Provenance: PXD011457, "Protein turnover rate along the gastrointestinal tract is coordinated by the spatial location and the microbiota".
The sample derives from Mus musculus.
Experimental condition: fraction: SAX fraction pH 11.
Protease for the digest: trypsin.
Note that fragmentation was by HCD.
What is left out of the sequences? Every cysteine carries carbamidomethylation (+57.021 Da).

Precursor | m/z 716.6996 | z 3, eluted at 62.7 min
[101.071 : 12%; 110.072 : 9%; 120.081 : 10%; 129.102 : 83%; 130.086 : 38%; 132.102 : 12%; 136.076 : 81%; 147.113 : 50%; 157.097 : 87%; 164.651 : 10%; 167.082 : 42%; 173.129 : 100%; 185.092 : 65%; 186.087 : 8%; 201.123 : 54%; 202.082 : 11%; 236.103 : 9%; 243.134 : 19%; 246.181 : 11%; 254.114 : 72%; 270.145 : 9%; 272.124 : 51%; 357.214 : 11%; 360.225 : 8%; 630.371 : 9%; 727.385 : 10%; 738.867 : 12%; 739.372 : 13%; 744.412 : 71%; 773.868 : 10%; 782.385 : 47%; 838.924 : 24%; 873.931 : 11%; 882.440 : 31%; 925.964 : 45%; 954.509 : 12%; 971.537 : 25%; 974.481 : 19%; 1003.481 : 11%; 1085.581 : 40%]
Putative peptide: ISPSSLSNNYNNINNRNVK
Certainty: 0.99
Modifications: none
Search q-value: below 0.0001
Protein: Ubiquitin carboxyl-terminal hydrolase 15 (Usp15, Q8R5H1)
Measured neutral mass: 2147.077 Da
Order taken from the database: I1-S2, N8-Y10, N12-I13, N15-R16
Matched peaks: 129.10 -> y1-H2O; 130.09 -> y1-NH3; 136.08 -> Imm-Y; 147.11 -> y1; 157.10 -> int(SP-CO); 167.08 -> int(SP-H2O); 173.13 -> a2; 185.09 -> int(SP); 201.12 -> b2; 202.08 -> int(SN); 246.18 -> y2; 254.11 -> int(SPS-H2O); 272.12 -> int(SPS); 360.23 -> y3; 630.37 -> y5; 727.39 -> y6-NH3; 738.87 -> y12^2; 739.37 -> y12^2+i; 744.41 -> y6; 773.87 -> y13-NH3^2; 782.39 -> y13^2; 838.92 -> y14^2; 873.93 -> y15-NH3^2; 882.44 -> y15^2; 925.96 -> y16^2; 954.51 -> y8-NH3; 971.54 -> y8; 974.48 -> y17^2; 1085.58 -> y9